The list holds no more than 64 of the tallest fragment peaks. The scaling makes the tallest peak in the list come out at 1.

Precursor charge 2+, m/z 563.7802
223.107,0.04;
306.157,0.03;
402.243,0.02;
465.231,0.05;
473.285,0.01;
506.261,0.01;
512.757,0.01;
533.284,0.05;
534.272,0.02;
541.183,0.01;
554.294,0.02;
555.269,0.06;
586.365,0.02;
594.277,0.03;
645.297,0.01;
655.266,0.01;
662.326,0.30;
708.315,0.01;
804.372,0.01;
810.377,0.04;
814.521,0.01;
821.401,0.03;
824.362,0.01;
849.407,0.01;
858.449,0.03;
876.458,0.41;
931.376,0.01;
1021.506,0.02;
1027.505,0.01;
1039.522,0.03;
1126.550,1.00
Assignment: SYK[+86.0368]ENIMR
Est. probability: 0.90
Other possibilities: none found
Modified residues: hydroxyisobutyrylation on K3
Molecular formula: C48H79N13O16S
Theoretical neutral mass: 1125.5488 Da
Precursor mass error: -2.7 ppm
Intensity explained: 90%
Backbone bonds with an ion: 6 of 7
Observed mass: 1125.546 Da
Residues whose order the peaks leave open: M7-R8
Labelled peaks:
223.107,0.04 = a2;
306.157,0.03 = y2;
402.243,0.02 = unassigned;
465.231,0.05 = b3;
473.285,0.01 = unassigned;
506.261,0.01 = unassigned;
512.757,0.01 = unassigned;
533.284,0.05 = y4;
534.272,0.02 = unassigned;
541.183,0.01 = unassigned;
554.294,0.02 = unassigned;
555.269,0.06 = prec-NH3++;
586.365,0.02 = unassigned;
594.277,0.03 = b4;
645.297,0.01 = y5-NH3;
655.266,0.01 = unassigned;
662.326,0.30 = y5;
708.315,0.01 = b5;
804.372,0.01 = b6-NH3;
810.377,0.04 = unassigned;
814.521,0.01 = unassigned;
821.401,0.03 = b6;
824.362,0.01 = unassigned;
849.407,0.01 = unassigned;
858.449,0.03 = y6-H2O;
876.458,0.41 = y6;
931.376,0.01 = unassigned;
1021.506,0.02 = y7-H2O;
1027.505,0.01 = unassigned;
1039.522,0.03 = y7;
1126.550,1.00 = prec

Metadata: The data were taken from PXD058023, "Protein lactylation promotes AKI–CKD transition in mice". Sample origin: Mus musculus. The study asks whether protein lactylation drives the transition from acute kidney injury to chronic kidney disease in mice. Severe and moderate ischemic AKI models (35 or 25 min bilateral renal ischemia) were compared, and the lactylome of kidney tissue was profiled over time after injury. Sample conditions: material: kidney. The protease used was trypsin. Measurements were performed with timsTOF Pro as the instrument. The peak lists were processed by MaxQuant, which moves fragments of known charge to their 1+ m/z.